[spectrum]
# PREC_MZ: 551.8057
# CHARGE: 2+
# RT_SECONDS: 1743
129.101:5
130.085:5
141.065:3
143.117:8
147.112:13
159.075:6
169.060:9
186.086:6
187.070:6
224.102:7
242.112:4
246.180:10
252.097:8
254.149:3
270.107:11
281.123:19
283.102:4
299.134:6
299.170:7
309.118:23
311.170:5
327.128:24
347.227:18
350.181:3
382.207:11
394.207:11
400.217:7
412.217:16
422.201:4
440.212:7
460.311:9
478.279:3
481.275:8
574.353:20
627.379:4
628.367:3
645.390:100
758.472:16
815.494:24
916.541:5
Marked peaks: y1-H2O (129.101) | y1-NH3 (130.085) | y1 (147.112) | a2 (159.075) | b2-H2O (169.060) | int(AN) (186.086) | b2 (187.070) | y2 (246.180) | b3-H2O (270.107) | int(IAN) (299.170) | b4-H2O (327.128) | y3 (347.227) | int(ANLT) (400.217) | b5-H2O (440.212) | y4 (460.311) | y10-H2O(2+) (478.279) | y5 (574.353) | y6-H2O (627.379) | y6-NH3 (628.367) | y6 (645.390) | y7 (758.472) | y8 (815.494) | y9 (916.541)
Likeliest peptide: EGTGIANLTVK
Estimated confidence: 0.99
Mods: none; Chemical formula: C47H83N13O17; Bonds covered: 9 of 10; Source protein: Lipid/polyisoprenoid-binding YceI-like domain-containing protein (Fjoh_1781, A5FJ05); Taxon: Flavobacterium johnsoniae; Residues whose order the peaks leave open: E1-G2

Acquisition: The sample originates from Flavobacterium johnsoniae UW101. Sample details: strain: UW101; material: soluble fraction; extract: SDS-PAGE gel bands, trypsin digest. The enzyme used for digestion was trypsin. Which instrument? Orbitrap Fusion Lumos.